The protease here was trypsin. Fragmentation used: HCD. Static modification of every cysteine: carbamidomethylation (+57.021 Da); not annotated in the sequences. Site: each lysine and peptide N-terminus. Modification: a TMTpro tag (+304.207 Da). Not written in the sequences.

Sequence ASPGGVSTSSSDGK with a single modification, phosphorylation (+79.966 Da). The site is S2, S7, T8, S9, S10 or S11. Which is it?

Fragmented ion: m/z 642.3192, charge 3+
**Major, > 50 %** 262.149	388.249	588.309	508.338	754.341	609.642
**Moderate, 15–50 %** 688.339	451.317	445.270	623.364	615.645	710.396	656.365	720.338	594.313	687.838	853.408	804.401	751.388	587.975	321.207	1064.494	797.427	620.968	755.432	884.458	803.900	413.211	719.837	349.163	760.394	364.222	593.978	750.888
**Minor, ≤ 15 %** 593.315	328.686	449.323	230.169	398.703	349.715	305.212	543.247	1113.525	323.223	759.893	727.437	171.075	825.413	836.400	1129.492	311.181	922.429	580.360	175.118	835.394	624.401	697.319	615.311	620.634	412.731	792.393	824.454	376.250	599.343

S2 is the site: AS(ph)PGGVSTSSSDGK. Compatible with b2 at 543.247, b5 at 754.341 and b6 at 853.408: S2. Not compatible: S7. Evidence: b2 at 543.247, b5 at 754.341 and b6 at 853.408. Fits S2. Does not fit T8. The evidence from b5 at 754.341, b6 at 853.408 and y6 at 884.458 fits S2 and not S9.

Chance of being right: 99%
Annotated peaks: {"305.212": "cleaved tag", "376.250": "b1", "445.270": "b2-H3PO4", "451.317": "y1", "508.338": "y2", "543.247": "b2", "599.343": "b4-H3PO4", "623.364": "y3", "656.365": "b5-H3PO4", "697.319": "b4", "710.396": "y4", "754.341": "b5", "755.432": "b6-H3PO4", "797.427": "y5", "825.413": "a6", "835.394": "b6-H2O", "853.408": "b6", "884.458": "y6", "922.429": "b7-H2O"}